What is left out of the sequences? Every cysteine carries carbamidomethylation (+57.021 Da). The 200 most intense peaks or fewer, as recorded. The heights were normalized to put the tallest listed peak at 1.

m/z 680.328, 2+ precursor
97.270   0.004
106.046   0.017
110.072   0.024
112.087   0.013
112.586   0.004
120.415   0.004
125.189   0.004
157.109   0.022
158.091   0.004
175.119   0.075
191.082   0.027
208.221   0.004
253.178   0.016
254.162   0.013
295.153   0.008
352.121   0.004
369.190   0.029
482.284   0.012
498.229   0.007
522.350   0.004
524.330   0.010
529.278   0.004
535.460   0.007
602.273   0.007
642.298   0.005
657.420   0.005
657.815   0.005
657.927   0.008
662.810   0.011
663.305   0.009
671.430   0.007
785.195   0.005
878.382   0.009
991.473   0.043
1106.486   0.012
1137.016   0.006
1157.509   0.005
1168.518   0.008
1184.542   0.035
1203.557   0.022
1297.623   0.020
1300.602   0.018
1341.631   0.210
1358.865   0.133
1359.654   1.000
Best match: RPDENHEAVHR (0.90)
Modified residues: none; Elemental formula: C55H86N22O19; Calculated mass: 1358.6440 Da; Explained intensity: 68%; Cleavages seen: 6 of 10
Annotated peaks: 110.072 H immonium, 112.087 R-NH3 immonium, 157.109 y(1)-H2O, 158.091 y(1)-NH3, 175.119 y(1), 254.162 b(2), 295.153 y(2)-NH3, 369.190 b(3), 482.284 y(4), 498.229 b(4), 878.382 b(7), 991.473 y(8), 1168.518 b(10)-NH3, 1203.557 y(10), 1359.654 parent

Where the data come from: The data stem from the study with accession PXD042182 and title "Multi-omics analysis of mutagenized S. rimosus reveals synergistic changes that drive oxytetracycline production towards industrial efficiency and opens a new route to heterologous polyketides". Source species: Streptomyces rimosus subsp. rimosus. Sample conditions: material: cells. enzyme=trypsin. The instrument was Q Exactive HF. These are deconvoluted peaks, so an ion of higher charge, the precursor included, can appear at its 1+ m/z.